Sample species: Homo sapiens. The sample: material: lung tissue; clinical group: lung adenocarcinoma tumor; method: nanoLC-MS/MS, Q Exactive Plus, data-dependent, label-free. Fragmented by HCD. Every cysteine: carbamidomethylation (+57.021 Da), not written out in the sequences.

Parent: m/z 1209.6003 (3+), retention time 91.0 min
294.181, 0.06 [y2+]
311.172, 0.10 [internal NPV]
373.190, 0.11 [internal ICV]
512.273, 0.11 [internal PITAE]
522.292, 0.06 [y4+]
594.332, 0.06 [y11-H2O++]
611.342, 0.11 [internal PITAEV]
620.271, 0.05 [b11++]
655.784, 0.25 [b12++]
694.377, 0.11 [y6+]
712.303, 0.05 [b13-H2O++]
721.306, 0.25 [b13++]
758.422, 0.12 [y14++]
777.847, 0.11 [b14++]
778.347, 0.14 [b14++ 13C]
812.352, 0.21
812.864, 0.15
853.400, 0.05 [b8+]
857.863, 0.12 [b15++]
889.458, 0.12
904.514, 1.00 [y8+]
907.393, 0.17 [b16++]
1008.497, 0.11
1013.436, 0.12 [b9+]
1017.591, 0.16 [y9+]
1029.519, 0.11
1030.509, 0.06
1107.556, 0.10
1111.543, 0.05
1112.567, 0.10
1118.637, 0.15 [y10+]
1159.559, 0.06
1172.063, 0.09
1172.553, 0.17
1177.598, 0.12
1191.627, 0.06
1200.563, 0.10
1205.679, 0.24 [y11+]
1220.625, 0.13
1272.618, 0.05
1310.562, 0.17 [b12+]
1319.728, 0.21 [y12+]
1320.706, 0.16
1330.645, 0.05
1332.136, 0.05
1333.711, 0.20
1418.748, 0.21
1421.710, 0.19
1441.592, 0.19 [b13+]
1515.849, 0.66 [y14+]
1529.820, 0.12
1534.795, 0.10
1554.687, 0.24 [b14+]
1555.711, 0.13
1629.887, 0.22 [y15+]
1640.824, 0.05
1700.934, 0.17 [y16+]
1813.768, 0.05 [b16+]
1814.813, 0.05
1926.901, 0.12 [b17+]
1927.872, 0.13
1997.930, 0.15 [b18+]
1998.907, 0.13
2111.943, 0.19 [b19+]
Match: LTAACAQHCPEAMICVIANPVNSTIPITAEVFK - 99%
Mods: only the fixed ones
Chemical formula: C157H256N42O48S4
Mass error: +0.7 ppm
Intensity explained: 64%
Backbone bonds with an ion: 19 of 32
Neutral mass: 3625.779 Da
Residues the ladder does not order: L1-H8, P10-E11, P20-V21, P26-I27, T28-A29, E30-V31, F32-K33